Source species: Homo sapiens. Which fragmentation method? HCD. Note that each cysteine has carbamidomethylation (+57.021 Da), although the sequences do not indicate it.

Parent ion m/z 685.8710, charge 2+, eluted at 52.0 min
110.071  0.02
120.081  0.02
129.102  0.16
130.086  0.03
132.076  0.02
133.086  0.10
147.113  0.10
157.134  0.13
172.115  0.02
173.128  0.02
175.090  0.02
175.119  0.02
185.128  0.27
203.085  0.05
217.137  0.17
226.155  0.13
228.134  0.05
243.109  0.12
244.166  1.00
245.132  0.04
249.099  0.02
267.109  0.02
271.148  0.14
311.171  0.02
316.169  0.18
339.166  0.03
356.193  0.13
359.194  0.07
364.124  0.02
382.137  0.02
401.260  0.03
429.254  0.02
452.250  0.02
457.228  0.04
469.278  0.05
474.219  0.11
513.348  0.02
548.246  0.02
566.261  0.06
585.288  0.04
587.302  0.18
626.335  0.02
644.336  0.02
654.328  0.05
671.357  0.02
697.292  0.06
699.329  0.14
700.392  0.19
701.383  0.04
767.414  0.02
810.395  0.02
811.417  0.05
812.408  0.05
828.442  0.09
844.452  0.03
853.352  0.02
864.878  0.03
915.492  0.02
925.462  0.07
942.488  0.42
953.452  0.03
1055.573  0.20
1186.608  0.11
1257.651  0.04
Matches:
1) LAMINQLLDDPK [99%]
Modified residues: none
Theoretical neutral mass: 1369.7275 Da
Cleavages seen: 11 of 11
Peak identities: 129.102 y1-H2O+ | 130.086 y1-NH3+ | 147.113 y1+ | 157.134 a2+ | 175.090 internal AM-CO | 185.128 b2+ | 203.085 internal AM | 217.137 internal MI-CO | 226.155 y2-H2O+ | 228.134 internal IN | 243.109 internal NQ | 244.166 y2+ | 245.132 internal MI | 316.169 b3+ | 356.193 internal INQ | 359.194 y3+ | 401.260 a4+ | 429.254 b4+ | 457.228 internal LLDD | 469.278 internal INQL | 474.219 y4+ | 587.302 y5+ | 654.328 b6-NH3+ | 671.357 b6+ | 700.392 y6+ | 767.414 b7-NH3+ | 811.417 y7-NH3+ | 828.442 y7+ | 925.462 y8-NH3+ | 942.488 y8+ | 1055.573 y9+ | 1186.608 y10+ | 1257.651 y11+